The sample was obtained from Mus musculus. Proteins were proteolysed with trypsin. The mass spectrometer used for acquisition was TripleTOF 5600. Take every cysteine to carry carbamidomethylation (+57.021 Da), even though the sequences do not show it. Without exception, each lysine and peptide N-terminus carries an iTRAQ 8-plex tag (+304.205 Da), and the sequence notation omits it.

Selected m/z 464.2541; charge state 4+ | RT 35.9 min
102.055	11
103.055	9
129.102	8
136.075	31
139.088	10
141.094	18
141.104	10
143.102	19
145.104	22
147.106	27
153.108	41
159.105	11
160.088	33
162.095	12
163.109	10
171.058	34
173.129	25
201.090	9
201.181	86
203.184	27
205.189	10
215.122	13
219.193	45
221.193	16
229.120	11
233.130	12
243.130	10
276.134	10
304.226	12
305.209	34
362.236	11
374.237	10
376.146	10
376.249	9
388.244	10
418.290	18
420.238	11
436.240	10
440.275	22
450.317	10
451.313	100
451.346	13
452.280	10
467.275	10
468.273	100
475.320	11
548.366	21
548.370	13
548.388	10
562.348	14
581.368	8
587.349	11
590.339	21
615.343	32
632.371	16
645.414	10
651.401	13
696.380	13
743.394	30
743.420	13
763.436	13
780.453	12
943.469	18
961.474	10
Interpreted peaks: 451.313 -> y1; 651.401 -> y3; 780.453 -> y4; 468.273 -> b1; 615.343 -> b2; 743.394 -> b3; 961.474 -> b5; 562.348 -> y2-18; 943.469 -> b5-18; 440.275 -> a1; 587.349 -> a2; 102.055 -> imm(E); 136.075 -> imm(Y)
Rank 1: YFQMSLEAEK [0.99]
Formula: C70[13C]14H132N18[15N]2O24S
Calculated mass: 1852.9854 Da
Precursor mass error: +1.0 ppm
Explained intensity: 32%
Bond coverage: 7 of 9
Stretches of unproven order: M4-S5, A8-E9